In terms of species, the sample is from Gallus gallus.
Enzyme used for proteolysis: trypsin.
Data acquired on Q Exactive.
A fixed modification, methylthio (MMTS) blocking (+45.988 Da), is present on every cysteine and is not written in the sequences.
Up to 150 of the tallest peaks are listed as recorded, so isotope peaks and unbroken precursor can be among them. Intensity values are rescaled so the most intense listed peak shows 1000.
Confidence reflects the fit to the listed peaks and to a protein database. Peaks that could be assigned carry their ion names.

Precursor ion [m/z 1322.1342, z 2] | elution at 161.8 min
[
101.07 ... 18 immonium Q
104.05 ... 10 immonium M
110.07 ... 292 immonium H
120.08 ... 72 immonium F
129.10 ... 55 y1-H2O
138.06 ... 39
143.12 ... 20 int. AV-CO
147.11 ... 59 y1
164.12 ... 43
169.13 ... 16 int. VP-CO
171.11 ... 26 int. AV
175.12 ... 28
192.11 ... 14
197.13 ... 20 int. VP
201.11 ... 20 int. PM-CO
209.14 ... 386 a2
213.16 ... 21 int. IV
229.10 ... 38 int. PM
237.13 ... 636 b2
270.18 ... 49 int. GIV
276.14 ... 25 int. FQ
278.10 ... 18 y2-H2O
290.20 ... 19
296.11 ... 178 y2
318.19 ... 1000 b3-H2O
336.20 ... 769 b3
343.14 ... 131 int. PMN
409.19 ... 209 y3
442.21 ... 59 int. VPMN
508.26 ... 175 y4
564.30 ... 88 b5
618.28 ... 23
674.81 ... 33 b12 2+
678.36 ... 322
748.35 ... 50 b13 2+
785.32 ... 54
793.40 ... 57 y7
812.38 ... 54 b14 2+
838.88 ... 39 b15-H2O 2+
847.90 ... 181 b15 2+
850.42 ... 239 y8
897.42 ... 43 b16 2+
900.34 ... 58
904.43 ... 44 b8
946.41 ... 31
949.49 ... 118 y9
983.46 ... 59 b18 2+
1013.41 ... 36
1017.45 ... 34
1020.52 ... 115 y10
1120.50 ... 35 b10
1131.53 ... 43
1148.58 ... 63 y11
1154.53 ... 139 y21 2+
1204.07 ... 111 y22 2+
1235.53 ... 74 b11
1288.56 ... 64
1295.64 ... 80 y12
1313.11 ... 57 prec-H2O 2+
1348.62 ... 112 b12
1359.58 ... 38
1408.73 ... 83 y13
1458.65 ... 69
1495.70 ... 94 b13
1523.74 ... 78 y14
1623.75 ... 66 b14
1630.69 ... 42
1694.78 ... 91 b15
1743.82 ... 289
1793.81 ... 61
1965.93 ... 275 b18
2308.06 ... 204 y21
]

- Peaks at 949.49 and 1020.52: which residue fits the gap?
  Spacing 71.03 -> alanine (A), residue mass 71.04.

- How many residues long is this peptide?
  The peptide is 24 residues long.

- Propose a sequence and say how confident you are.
  HVVPMNPETDDLFQAVGDGIVLCK (almost certain)

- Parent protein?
  Lymphocyte cytosolic protein 1 (LCP1, A0A8V0XLM7), residues 178 to 201.

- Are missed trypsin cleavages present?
  Missed sites: 0.

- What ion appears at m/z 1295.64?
  The ion at m/z 1295.64 is y12, corresponding to the last 12 residues (FQAVGDGIVLCK), charge 1+.

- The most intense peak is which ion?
  The signal at m/z 318.19 is annotated b3-H2O: the first 3 residues (HVV), charge 1+ after loss of water.